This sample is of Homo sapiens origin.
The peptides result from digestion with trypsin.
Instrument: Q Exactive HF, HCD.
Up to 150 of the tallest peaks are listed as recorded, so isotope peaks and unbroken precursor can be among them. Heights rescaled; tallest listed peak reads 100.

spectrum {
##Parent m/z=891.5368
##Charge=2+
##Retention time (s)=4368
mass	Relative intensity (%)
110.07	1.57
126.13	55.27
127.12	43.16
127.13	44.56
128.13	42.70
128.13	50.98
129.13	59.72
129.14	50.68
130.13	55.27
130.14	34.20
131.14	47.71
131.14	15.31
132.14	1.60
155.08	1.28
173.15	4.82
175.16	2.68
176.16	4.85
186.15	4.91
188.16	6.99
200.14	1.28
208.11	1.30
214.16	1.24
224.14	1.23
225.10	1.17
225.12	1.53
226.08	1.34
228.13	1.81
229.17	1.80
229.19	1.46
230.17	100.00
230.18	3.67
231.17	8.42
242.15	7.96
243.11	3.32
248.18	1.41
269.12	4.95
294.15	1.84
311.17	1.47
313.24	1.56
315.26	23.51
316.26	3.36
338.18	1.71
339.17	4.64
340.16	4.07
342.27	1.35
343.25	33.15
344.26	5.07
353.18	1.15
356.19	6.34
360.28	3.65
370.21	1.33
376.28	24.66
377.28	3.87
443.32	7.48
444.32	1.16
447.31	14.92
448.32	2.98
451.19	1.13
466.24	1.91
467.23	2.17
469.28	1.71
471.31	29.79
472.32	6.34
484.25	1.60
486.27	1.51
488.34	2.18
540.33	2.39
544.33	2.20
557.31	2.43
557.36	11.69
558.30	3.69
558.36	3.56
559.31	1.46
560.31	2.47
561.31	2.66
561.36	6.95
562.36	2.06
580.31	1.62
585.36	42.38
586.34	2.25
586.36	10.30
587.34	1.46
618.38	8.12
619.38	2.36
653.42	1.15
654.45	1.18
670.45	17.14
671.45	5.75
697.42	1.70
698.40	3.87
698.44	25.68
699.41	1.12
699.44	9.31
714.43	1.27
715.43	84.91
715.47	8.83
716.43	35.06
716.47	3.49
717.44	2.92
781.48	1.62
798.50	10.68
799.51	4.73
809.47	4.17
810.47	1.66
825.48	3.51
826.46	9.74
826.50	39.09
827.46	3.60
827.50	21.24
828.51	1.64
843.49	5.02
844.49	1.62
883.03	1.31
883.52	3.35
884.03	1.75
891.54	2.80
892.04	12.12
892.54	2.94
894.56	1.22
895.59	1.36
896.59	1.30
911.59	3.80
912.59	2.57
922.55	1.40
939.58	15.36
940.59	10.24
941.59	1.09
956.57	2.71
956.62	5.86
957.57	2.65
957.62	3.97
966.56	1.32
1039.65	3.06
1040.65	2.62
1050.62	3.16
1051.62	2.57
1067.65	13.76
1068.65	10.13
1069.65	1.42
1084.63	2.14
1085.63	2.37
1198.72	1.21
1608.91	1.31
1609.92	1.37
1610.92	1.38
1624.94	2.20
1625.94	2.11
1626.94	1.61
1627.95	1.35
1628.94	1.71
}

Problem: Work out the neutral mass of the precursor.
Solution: Evaluating 2 × (m/z − 1.00728) gives 1781.059 Da.

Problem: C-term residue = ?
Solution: The residue is lysine (K).

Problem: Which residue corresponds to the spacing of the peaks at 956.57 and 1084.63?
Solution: A gap of 128.06 fits glutamine (Q), residue mass 128.06.

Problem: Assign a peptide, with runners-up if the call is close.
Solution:
- [+229.1629]-LQNLQLQPGNAK[+229.1629] 0.99

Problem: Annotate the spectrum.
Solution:
mz,ion
126.13,reporter ion
127.12,reporter ion
127.13,reporter ion
128.13,reporter ion
128.13,reporter ion
129.13,reporter ion
129.14,reporter ion
130.13,reporter ion
130.14,reporter ion
131.14,reporter ion
131.14,reporter ion
132.14,reporter ion+i
155.08,internal PG
200.14,internal NL-28
214.16,internal LQ-28
228.13,internal NL
230.17,intact tag
231.17,intact tag+i
242.15,internal LQ
243.11,internal QN
269.12,internal PGN
315.26,a1
316.26,a1+i
340.16,internal PGNA
343.25,b1
344.26,b1+i
356.19,internal QNL
370.21,internal QLQ
376.28,y1
377.28,y1+i
443.32,a2
444.32,a2+i
447.31,y2
448.32,y2+i
469.28,internal NLQL
471.31,b2
472.32,b2+i
484.25,internal QNLQ
544.33,y3-17
557.36,a3
558.36,a3+i
561.36,y3
562.36,y3+i
585.36,b3
586.36,b3+i
618.38,y4
619.38,y4+i
670.45,a4
671.45,a4+i
698.40,y5-17
698.44,b4
699.41,y5-17+i
699.44,b4+i
715.43,y5
716.43,y5+i
717.44,y5+2i
798.50,a5
799.51,a5+i
809.47,b5-17
810.47,b5-17+i
826.46,y6-17
826.50,b5
827.46,y6-17+i
827.50,b5+i
828.51,b5+2i
843.49,y6
844.49,y6+i
883.03,precursor-17^2
891.54,precursor^2
911.59,a6
912.59,a6+i
922.55,b6-17
939.58,b6
940.59,b6+i
941.59,b6+2i
956.57,y7
957.57,y7+i
1039.65,a7
1040.65,a7+i
1050.62,b7-17
1051.62,b7-17+i
1067.65,b7
1068.65,b7+i
1069.65,b7+2i
1084.63,y8
1085.63,y8+i